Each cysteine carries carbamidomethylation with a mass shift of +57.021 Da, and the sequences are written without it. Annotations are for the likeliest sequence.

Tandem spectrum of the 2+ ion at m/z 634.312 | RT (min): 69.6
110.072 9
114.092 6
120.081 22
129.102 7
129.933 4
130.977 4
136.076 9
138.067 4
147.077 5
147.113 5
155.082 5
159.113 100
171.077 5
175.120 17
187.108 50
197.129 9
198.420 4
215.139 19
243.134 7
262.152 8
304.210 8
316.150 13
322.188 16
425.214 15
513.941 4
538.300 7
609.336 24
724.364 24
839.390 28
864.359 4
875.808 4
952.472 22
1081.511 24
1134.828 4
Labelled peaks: 175.12 is y1, 262.15 is y2, 425.21 is y3, 538.30 is y4, 609.34 is y5, 724.36 is y6, 839.39 is y7, 952.47 is y8, 1081.51 is y9, 187.11 is b2, 316.15 is b3, 159.11 is a2, 215.14 is int EI-CO, 243.13 is int EI, 136.08 is Imm-Y
Peptide call: SVEIDDALYSR
Estimated probability: 99%
Formula: C54H86N14O21
Calculated monoisotopic mass: 1266.6092 Da
Matched intensity: 74%
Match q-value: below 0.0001
Protein match: Ubiquitin-like modifier-activating enzyme 6 (UBA6, A0AVT1)
Species: Homo sapiens
Precursor neutral mass: 1266.609 Da
Stretches of unproven order: S1-V2

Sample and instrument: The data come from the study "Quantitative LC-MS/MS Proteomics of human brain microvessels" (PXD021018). Sample source (organism): Homo sapiens. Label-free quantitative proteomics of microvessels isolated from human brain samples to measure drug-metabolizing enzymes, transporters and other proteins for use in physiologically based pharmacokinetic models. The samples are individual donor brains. Sample conditions: material: brain microvessels; extract: tryptic peptides (FASP). Digestion: trypsin. MS/MS on Q Exactive HF, fragmentation by HCD.